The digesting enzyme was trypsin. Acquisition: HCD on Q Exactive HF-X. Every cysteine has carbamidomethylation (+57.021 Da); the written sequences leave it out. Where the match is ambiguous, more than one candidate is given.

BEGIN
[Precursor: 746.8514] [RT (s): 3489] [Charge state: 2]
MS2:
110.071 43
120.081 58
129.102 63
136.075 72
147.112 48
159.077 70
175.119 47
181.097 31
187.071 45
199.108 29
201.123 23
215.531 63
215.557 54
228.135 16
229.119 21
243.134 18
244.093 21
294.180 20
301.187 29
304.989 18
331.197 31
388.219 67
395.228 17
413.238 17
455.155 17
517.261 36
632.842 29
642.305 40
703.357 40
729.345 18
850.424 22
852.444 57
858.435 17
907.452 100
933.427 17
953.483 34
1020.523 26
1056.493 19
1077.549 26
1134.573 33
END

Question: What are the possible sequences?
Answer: DAGDGGLGFSVEGPSK
Estimated probability: 99%

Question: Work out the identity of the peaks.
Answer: 120.081 (imm. F) | 129.102 (y1-H2O) | 147.112 (y1) | 159.077 (a2) | 187.071 (b2) | 201.123 (internal-VE-CO) | 228.135 (internal-GGL) | 229.119 (internal-VE) | 244.093 (b3) | 331.197 (y3) | 388.219 (y4) | 455.155 (b6-H2O) | 517.261 (y5) | 703.357 (y7) | 850.424 (y8) | 907.452 (y9) | 1020.523 (y10) | 1077.549 (y11) | 1134.573 (y12)

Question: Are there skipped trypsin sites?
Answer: It has none.

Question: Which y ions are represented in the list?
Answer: y1, y3, y4, y5, y7, y8, y9, y10, y11 and y12.